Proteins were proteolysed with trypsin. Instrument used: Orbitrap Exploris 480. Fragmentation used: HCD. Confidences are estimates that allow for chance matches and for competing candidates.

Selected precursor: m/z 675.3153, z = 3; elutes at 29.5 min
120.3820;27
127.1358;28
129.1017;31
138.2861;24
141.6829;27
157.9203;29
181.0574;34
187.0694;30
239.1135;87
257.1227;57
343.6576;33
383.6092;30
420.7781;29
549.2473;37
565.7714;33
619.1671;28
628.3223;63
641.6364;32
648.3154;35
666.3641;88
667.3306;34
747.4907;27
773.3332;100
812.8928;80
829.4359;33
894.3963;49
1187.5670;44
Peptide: THQNQDLGPFISHEMNR - 85%; alternatively something unlisted - 15%
Chemical formula: C85H130N28O28S
Monoisotopic mass: 2022.9330 Da
Precursor error: -4.4 ppm
Intensity explained: 36%
Order not fixed by the main ion series: Q3-L7, P9-I11, E14-R17
Fragment assignments: y6 = 773.3332 | b2 = 239.1135 | b8 = 894.3963 | y10 = 1187.5670 | y4 = 549.2473 | y5(2+) = 343.6576 | y9(2+) = 565.7714 | y16(3+) = 641.6364